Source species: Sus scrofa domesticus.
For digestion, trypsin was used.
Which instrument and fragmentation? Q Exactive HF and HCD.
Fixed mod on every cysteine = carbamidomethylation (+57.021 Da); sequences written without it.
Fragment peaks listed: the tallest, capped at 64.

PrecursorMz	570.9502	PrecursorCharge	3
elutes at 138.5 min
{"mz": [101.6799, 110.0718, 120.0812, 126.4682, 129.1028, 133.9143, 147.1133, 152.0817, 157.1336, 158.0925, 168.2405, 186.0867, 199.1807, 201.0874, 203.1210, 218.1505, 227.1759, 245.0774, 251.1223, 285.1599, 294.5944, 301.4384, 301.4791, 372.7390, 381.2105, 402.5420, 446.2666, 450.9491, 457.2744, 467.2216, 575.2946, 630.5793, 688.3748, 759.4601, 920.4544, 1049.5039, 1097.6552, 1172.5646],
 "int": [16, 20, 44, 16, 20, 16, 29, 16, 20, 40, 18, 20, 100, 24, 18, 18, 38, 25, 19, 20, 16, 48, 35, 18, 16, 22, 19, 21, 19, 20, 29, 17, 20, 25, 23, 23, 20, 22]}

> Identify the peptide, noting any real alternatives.
NAVVMFETMIGHSFK (very strong, 99%)

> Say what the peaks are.
y1 at 147.1133 | y3 at 381.2105 | y5 at 575.2946 | y6 at 688.3748 | y8 at 920.4544 | y9 at 1049.5039 | b2 at 186.0867 | b3 at 285.1599 | y1-H2O at 129.1028 | y4-NH3²⁺ at 251.1223 | a2 at 158.0925 | imm H at 110.0718 | imm F at 120.0812

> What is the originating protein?
Lysosome-associated membrane glycoprotein 3 (LAMP3, A0ABB5UNQ0), residues 338 to 352; number of other genes with the same peptide: 22.

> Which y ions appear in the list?
y1, y3, y5, y6, y8 and y9.

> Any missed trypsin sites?
Zero missed sites.

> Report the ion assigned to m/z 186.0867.
Ion b2 is the peak at m/z 186.0867: the first 2 residues (NA), charge 1+.